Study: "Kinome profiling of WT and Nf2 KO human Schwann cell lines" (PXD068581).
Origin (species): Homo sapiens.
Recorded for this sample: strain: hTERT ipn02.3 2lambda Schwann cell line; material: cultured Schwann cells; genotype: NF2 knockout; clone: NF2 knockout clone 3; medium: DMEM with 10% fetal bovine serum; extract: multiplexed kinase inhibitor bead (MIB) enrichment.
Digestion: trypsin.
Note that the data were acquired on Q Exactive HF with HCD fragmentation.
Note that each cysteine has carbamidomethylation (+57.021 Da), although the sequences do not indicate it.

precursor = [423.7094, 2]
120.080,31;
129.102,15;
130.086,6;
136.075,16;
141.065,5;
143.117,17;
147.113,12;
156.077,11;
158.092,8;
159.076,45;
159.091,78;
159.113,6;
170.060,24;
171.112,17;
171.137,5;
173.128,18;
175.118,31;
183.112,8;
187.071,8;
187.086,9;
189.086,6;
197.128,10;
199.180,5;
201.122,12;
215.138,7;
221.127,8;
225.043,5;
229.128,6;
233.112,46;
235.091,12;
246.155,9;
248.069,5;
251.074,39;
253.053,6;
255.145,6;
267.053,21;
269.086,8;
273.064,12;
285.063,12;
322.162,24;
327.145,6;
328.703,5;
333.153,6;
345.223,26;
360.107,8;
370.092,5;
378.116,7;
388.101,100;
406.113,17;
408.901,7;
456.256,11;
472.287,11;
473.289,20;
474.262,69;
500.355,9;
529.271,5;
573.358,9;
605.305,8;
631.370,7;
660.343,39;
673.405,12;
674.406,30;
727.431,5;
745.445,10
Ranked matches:
- DAWEVAR | 99%
Mods: none
Precursor error: +1.3 ppm
Explained intensity: 33%
Bonds covered: 5 of 6
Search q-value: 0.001
From protein: Isoform 2 of Tyrosine-protein kinase Fyn (FYN, P06241-2)
Protein positions: 259-265
Measured neutral mass: 845.404 Da
Marked peaks: y1-NH3 = 158.092, a2 = 159.076, imm(W) = 159.091, y1 = 175.118, b2 = 187.071, y2-NH3 = 229.128, y2 = 246.155, y5-NH3^2 = 322.162, y3 = 345.223, y4-H2O = 456.256, y4 = 474.262, y5 = 660.343